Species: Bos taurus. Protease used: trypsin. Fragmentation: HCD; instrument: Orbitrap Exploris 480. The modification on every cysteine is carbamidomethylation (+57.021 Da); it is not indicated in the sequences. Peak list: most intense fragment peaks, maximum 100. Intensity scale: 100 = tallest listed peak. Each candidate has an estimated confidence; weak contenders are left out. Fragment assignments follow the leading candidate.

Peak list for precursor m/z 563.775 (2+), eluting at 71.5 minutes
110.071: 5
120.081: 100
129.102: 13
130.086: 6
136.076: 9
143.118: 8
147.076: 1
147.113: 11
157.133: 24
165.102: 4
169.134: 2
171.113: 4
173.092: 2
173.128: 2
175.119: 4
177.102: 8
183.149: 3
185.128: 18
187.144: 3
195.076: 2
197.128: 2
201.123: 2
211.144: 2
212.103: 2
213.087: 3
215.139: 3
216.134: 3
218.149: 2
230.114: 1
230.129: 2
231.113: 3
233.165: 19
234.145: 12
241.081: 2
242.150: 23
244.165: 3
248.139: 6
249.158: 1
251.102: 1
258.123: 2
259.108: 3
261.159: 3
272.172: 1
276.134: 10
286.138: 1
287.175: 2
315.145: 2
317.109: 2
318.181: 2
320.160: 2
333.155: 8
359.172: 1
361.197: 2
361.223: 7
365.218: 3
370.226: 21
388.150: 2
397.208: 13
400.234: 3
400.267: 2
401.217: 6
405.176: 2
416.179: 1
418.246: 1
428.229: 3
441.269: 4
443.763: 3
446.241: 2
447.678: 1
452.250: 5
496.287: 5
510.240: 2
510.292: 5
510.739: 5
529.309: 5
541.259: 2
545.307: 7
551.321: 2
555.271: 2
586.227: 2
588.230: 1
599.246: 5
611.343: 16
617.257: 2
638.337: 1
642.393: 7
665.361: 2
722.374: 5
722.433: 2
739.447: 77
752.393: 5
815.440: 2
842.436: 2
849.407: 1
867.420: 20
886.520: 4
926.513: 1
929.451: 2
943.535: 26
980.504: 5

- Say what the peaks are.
    120.081 imm(F)
  129.102 y1-H2O
  130.086 y1-NH3
  136.076 imm(Y)
  147.113 y1
  213.087 a2
  216.134 y2-H2O
  234.145 y2
  241.081 b2
  361.197 y6-H2O++
  388.150 b3
  397.208 y3
  405.176 int. EFQ
  510.292 y4
  599.246 b5-H2O
  611.343 y5
  617.257 b5
  722.374 y6-NH3

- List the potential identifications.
  * [Gln->pyro-Glu]-QEFQTIYSK 99%
Likely interfering peptide: FLDSNVSFAK (2+, m/z 564.29): y2 218.149, b2 261.159, y3 365.218, y4 452.250, y5 551.321, y6 665.361, y7 752.393, y8 867.420, y9 980.504